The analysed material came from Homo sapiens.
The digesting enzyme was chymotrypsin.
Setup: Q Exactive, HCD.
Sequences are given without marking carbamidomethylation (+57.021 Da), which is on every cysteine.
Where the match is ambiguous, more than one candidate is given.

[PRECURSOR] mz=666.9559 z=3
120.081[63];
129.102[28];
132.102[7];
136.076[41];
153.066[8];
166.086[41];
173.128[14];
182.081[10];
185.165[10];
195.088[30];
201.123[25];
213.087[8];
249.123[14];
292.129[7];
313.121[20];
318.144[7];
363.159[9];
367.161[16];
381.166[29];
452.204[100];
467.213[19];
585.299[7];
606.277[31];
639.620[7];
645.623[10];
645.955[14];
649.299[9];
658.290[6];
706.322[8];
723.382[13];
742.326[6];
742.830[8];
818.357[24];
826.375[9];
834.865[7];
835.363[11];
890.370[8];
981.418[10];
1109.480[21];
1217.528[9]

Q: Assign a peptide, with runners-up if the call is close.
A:
  HGWAPGPDYQKSSMGSM[+15.9949]F, probable, 90%
  HGWAPGPDYQKSSM[+15.9949]GSMF, unlikely, 5%
Same sequence; the site is what is uncertain.

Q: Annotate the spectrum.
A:
  120.08 immonium F
  136.08 immonium Y
  166.09 y1
  182.08 b3-H2O++
  195.09 b2
  213.09 int(PD)
  249.12 y2-CH4SO
  292.13 int(YQ)
  313.12 y2
  363.16 b3-H2O
  367.16 int(PGPD)
  381.17 b3
  452.20 b4
  606.28 b6
  645.62 precursor-CH4SO+++
  645.96 precursor-CH4SO+++ 13C
  706.32 b13++
  818.36 b8
  826.38 y8-CH4SO
  834.87 b16-H2O++
  835.36 b16-NH3++
  890.37 y8
  981.42 b9
  1109.48 b10

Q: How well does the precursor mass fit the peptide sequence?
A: The calculated value is m/z 666.9539, and the resulting error is +2.9 ppm.

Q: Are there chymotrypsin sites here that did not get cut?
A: Yes, 2: after W3 and Y9.

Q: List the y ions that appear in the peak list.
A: y1, y2 and y8.

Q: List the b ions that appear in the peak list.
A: b2, b3, b4, b6, b8, b9, b10 and b13.